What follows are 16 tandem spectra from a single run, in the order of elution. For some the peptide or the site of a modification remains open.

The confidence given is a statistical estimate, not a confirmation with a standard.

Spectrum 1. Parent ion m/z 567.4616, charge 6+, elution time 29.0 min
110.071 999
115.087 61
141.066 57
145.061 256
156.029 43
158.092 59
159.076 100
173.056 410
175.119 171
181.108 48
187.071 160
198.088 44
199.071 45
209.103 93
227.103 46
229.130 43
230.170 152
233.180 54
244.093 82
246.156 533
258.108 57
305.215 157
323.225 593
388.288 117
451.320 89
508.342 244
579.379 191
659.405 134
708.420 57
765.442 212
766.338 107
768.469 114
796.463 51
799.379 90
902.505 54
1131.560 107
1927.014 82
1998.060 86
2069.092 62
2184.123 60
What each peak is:
110.071,immonium H
145.061,a2
159.076,int(AD-CO)
173.056,b2
181.108,int(AH-CO)
187.071,int(AD)
209.103,int(AH)
227.103,int(PE)
244.093,b3
258.108,int(ADA)
305.215,whole tag
451.320,y1
508.342,y2
579.379,y3
659.405,int(PEK[TMTpro])
708.420,y4
765.442,y5
796.463,int(PEK[TMTpro]H)
902.505,y6
2069.092,b14
2184.123,b15
Leading candidate: DGADAAPEK[TMTpro]HPQDK[TMTpro]DGADAHGEAGK[TMTpro] (0.90)

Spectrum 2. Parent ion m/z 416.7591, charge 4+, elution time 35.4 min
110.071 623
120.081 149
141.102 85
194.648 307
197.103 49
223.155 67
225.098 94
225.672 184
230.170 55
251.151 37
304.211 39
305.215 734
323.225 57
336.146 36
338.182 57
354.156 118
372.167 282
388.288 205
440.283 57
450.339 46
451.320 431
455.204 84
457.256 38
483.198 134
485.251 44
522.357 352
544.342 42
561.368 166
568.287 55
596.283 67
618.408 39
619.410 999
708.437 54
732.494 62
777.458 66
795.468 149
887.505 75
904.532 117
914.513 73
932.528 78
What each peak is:
110.071,immonium H
120.081,immonium F
197.103,int(SH-CO)
223.155,int(HI-CO)
225.098,int(SH)
251.151,int(HI)
305.215,whole tag
338.182,int(SHI)
354.156,int(FSH-H2O)
372.167,int(FSH)
451.320,y1
485.251,int(FSHI)
522.357,y2
544.342,b2-NH3
561.368,b2
619.410,y3
708.437,b3
732.494,y4
777.458,b4-H2O
795.468,b4
904.532,a5
914.513,b5-H2O
932.528,b5
Leading candidate: [TMTpro]-KQFSHIPAK[TMTpro] (0.80) / K[TMTpro]QFSHIPAK[TMTpro] (0.15)

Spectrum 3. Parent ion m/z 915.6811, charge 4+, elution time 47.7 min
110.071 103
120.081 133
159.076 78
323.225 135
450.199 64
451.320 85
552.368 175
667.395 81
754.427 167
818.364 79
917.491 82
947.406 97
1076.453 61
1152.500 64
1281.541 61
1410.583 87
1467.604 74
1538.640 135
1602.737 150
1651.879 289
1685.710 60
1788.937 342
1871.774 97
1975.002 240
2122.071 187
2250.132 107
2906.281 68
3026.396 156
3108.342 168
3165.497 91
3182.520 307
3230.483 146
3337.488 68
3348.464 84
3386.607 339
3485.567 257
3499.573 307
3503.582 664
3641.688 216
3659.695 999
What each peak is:
110.071,immonium H
120.081,immonium F
451.320,y1
552.368,y2
667.395,y3
754.427,y4
917.491,y5
2906.281,b24
3108.342,b26
3659.695,precursor
Leading candidate: [TMTpro]-SAN[Deamidated]GFPYREEEEGAFGEHGSQGTYSDTK[TMTpro] (0.40) / anything else (0.60)

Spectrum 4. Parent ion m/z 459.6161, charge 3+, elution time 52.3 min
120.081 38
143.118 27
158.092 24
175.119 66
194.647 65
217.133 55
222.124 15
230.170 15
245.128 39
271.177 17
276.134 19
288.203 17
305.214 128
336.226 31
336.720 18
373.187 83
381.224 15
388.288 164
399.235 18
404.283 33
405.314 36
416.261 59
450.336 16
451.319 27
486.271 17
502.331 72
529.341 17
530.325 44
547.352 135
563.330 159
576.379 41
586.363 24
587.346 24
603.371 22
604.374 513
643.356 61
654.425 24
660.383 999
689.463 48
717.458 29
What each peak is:
120.081,immonium F
158.092,y1-NH3
175.119,y1
217.133,int(PF-CO)
245.128,int(PF)
271.177,y2-NH3
276.134,int(FQ)
288.203,y2
305.214,whole tag
373.187,int(PFQ)
399.235,y3-NH3
405.314,a1
416.261,y3
486.271,int(IPFQ)
529.341,b2-H2O
530.325,b2-NH3
547.352,b2
563.330,y4
576.379,a3
586.363,b3-H2O
587.346,b3-NH3
604.374,b3
643.356,y5-NH3
660.383,y5
689.463,a4
717.458,b4
Leading candidate: K[TMTpro]NGIPFQLR (0.80) / [TMTpro]-KNGIPFQLR (0.20)

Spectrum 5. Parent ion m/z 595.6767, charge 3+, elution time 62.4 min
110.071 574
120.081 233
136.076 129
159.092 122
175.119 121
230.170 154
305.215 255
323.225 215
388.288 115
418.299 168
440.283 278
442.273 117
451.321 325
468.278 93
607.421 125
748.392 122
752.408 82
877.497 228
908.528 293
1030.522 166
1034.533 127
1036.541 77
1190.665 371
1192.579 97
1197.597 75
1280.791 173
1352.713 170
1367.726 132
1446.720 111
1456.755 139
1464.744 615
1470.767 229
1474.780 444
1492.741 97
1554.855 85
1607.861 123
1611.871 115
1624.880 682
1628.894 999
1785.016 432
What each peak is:
120.081,immonium F
305.215,whole tag
418.299,b1
451.321,y1
607.421,y2
1367.726,y8
1785.016,precursor
Leading candidate: [TMTpro]-LFTDLFDRK[TMTpro] plus a sodium ion in place of a proton (+21.982 Da), site not determined (0.30) / anything else (0.70)

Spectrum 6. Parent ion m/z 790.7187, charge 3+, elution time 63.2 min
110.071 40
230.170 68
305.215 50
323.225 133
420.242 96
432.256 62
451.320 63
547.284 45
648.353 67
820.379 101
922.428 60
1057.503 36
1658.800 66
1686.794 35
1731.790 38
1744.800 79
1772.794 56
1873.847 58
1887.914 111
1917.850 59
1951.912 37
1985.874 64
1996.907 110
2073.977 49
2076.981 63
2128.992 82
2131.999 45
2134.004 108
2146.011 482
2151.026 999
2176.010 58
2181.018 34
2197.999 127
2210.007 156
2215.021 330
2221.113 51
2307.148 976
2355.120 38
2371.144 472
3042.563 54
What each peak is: no ion series assigned
Leading candidate: no peptide assigned

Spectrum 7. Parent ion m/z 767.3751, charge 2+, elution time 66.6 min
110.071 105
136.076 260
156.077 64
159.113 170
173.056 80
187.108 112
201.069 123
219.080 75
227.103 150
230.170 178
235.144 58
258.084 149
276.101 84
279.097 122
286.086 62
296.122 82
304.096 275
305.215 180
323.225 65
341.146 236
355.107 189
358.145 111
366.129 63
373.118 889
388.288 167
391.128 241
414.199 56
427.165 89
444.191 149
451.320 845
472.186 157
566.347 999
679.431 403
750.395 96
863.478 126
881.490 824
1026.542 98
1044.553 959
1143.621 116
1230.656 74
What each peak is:
136.076,immonium Y
159.113,int(SV-CO)
173.056,b2
187.108,int(SV)
201.069,int(MS-H2O)
219.080,int(MS)
276.101,a3
279.097,int(YD)
286.086,b3-H2O
304.096,b3
305.215,whole tag
366.129,int(YDS)
373.118,b4-H2O
391.128,b4
451.320,y1
472.186,b5-H2O
566.347,y2
679.431,y3
863.478,y5-H2O
881.490,y5
1026.542,y6-H2O
1044.553,y6
1143.621,y7
1230.656,y8
Leading candidate: DGMSVYDSLDK[TMTpro] (0.99)

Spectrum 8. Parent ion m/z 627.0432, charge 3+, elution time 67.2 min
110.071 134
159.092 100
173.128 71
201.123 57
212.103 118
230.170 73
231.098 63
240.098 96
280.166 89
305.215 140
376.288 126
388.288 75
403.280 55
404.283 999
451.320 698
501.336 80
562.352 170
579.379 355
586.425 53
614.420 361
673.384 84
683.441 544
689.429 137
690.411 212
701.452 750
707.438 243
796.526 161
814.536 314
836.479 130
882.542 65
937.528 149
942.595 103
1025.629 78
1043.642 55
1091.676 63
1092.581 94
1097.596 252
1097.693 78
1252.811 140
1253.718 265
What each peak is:
173.128,int(LS-CO)
201.123,int(LS)
231.098,int(TE)
305.215,whole tag
376.288,a1
404.283,b1
451.320,y1
501.336,b2
562.352,y2-NH3
579.379,y2
586.425,a3
614.420,b3
683.441,b4-H2O
689.429,y3-H2O
690.411,y3-NH3
701.452,b4
707.438,y3
796.526,b5-H2O
814.536,b5
836.479,y4
937.528,y5
942.595,b6
1025.629,b7-H2O
1043.642,b7
Leading candidate: [TMTpro]-VPLSLQTEQQK[TMTpro] (0.99)

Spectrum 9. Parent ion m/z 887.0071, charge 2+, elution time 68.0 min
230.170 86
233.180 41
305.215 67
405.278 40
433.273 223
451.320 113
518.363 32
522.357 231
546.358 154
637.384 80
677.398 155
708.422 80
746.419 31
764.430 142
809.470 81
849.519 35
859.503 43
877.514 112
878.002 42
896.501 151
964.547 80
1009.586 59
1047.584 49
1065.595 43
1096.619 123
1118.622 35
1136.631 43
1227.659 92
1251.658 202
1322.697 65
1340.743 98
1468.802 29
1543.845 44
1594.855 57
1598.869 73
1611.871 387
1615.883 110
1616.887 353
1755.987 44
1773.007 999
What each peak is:
305.215,whole tag
405.278,a1
433.273,b1
451.320,y1
518.363,a2
522.357,y2
546.358,b2
637.384,y3
677.398,b3
708.422,y4
746.419,b4-H2O
764.430,b4
809.470,y5
849.519,a5
859.503,b5-H2O
877.514,b5
878.002,precursor-H2O++
896.501,y6
964.547,b6
1009.586,y7
1047.584,b7-H2O
1065.595,b7
1096.619,y8
1118.622,b8-H2O
1136.631,b8
1227.659,y9
1251.658,b9
1322.697,b10
1340.743,y10
1773.007,precursor
Leading candidate: [TMTpro]-QLMSLSTADAK[TMTpro] (0.99)

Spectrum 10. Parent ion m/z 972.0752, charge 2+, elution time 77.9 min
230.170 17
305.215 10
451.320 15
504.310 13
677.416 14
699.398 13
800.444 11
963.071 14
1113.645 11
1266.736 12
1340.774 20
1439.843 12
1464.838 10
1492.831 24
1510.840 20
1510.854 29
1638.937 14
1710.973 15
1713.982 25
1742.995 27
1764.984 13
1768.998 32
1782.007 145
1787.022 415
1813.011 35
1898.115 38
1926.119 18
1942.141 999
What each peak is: no ion series assigned
Leading candidate: not identified

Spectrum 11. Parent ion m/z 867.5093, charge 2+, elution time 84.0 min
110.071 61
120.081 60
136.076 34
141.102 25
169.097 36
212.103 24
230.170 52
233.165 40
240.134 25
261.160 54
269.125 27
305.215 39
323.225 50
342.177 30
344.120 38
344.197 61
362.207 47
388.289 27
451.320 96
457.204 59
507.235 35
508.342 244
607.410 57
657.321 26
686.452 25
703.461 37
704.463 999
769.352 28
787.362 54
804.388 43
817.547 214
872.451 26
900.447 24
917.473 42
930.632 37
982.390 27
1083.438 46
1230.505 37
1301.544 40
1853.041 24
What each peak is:
120.081,immonium F
233.165,a2
261.160,b2
305.215,whole tag
342.177,int(NNL)
344.120,int(DNN)
344.197,b3-H2O
362.207,b3
451.320,y1
457.204,int(DNNL)
508.342,y2
607.410,y3
686.452,y4-H2O
704.463,y4
787.362,b7-NH3
804.388,b7
817.547,y5
900.447,b8-NH3
917.473,b8
930.632,y6
Leading candidate: IFTVDNNLLPVGK[TMTpro] (0.99)

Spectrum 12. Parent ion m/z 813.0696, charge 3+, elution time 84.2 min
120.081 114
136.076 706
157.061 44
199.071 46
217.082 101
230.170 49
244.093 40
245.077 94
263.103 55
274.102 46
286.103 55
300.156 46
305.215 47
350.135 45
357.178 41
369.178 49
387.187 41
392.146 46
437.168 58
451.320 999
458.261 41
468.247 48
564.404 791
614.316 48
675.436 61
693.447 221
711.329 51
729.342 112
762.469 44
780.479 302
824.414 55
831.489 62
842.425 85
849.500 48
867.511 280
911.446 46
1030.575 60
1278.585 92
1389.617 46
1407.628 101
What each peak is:
120.081,immonium F
136.076,immonium Y
199.071,int(ES-H2O)
217.082,int(ES)
244.093,int(QD)
245.077,int(DE)
263.103,int(FD)
274.102,int(GES)
300.156,b3
305.215,whole tag
350.135,int(SFD)
357.178,int(QDL)
369.178,b4-H2O
387.187,b4
392.146,int(FDE)
437.168,int(SSFD)
451.320,y1
468.247,b5-H2O
564.404,y2
614.316,b6
675.436,y3-H2O
693.447,y3
711.329,b7-H2O
729.342,b7
762.469,y4-H2O
780.479,y4
824.414,b8-H2O
842.425,b8
849.500,y5-H2O
867.511,y5
911.446,b9-H2O
1030.575,y6
1278.585,b12
1389.617,b13-H2O
1407.628,b13
Leading candidate: LGESVQDLSSFDEYSSELK[TMTpro] (0.99)

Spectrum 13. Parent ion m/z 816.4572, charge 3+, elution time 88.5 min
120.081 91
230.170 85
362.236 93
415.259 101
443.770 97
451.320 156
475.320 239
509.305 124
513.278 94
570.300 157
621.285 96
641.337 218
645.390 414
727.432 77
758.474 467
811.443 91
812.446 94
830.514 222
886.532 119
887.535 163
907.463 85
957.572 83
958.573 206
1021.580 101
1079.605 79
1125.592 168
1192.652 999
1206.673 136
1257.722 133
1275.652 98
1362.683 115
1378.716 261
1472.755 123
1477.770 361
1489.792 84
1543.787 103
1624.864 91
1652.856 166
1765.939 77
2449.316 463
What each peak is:
362.236,b1
475.320,b2
513.278,y5
570.300,y6
641.337,y7
645.390,b4
758.474,b5
811.443,y9
812.446,y9 isotope
886.532,b7
957.572,b8
1021.580,y11
Leading candidate: [TMTpro]-GLP[Oxidation]GIAGALGEP[Oxidation]GPLGIAGPP[Oxidation]GAR (0.35) / anything else (0.65)

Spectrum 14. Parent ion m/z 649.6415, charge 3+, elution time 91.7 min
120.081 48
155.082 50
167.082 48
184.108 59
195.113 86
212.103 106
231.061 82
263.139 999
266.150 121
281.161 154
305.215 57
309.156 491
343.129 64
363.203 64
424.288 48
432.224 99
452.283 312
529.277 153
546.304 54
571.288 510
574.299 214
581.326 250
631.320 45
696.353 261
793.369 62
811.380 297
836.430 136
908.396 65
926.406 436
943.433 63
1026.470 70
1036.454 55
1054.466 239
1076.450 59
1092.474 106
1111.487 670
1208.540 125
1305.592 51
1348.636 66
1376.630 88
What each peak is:
120.081,immonium F
155.082,int(GP)
184.108,int(PN-CO)
195.113,int(PP)
212.103,int(PN)
231.061,int(DD)
263.139,y2
266.150,int(PPA)
305.215,whole tag
309.156,int(PPN)
363.203,int(PPAP)
424.288,a1
452.283,b1
571.288,y5
574.299,int(PPAPPN)
581.326,b2
696.353,b3
793.369,b4-H2O
811.380,b4
836.430,y8
908.396,b5-H2O
926.406,b5
1026.470,a6
1036.454,b6-H2O
1054.466,b6
1111.487,b7
1208.540,b8
1305.592,b9
1348.636,a10
1376.630,b10
Leading candidate: [TMTpro]-FEDDDQGPPAPPNPF (0.99)

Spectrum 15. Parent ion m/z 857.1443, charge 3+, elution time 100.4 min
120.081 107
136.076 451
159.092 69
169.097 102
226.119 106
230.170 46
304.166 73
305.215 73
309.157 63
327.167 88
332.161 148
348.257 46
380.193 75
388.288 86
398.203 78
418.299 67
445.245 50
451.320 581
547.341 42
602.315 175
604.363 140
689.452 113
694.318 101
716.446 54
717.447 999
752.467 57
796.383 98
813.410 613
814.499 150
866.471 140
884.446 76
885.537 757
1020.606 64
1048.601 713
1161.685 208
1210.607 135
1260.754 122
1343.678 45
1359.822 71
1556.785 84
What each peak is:
136.076,immonium Y
169.097,int(PA)
226.119,int(PQ)
305.215,whole tag
309.157,int(PQT-H2O)
327.167,int(PQT)
332.161,int(PAY)
398.203,int(PQTA)
418.299,b1
445.245,int(IPAY)
451.320,y1
547.341,b2
602.315,y2
604.363,b3
689.452,a4
717.447,b4
796.383,y4-NH3
813.410,y4
814.499,b5
884.446,y5
885.537,b6
1020.606,a7
1048.601,b7
1161.685,b8
1210.607,y8
1260.754,b9
1359.822,b10
Leading candidate: [TMTpro]-LEGIPAYIVVPQTAPNC[Trioxidation]K[TMTpro] (0.90)

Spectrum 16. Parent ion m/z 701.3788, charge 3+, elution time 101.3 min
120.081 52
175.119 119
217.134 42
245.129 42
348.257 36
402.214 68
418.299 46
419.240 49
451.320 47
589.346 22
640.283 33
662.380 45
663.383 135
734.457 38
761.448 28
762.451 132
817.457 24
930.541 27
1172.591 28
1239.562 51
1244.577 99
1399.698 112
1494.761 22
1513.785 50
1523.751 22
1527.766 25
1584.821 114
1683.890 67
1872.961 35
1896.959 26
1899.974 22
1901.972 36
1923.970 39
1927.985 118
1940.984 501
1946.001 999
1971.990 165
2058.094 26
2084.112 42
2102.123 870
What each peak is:
120.081,immonium F
175.119,y1
402.214,y3-NH3
419.240,y3
589.346,y5
817.457,y7
930.541,y8
1172.591,b7
1513.785,b10
1584.821,b11
1683.890,b12
2102.123,precursor
Leading candidate: [TMTpro]-WTQTLSELDLAVPFR + a sodium ion in place of a proton (+21.982 Da) (site open) (0.40) / anything else (0.60)

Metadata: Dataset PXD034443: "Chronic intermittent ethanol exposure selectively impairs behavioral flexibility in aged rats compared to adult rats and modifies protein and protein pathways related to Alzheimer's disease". The sample originates from Rattus norvegicus. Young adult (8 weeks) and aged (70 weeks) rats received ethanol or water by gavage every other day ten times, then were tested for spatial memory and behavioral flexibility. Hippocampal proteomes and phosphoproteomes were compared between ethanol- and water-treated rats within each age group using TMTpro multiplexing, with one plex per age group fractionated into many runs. Conditions of this sample: material: hippocampus; time: young adult (8 weeks old at start); tmt mix: ethanol gavage and water gavage rats; fraction: 10. Peptides were generated by digestion with trypsin. Which instrument? Q Exactive HF.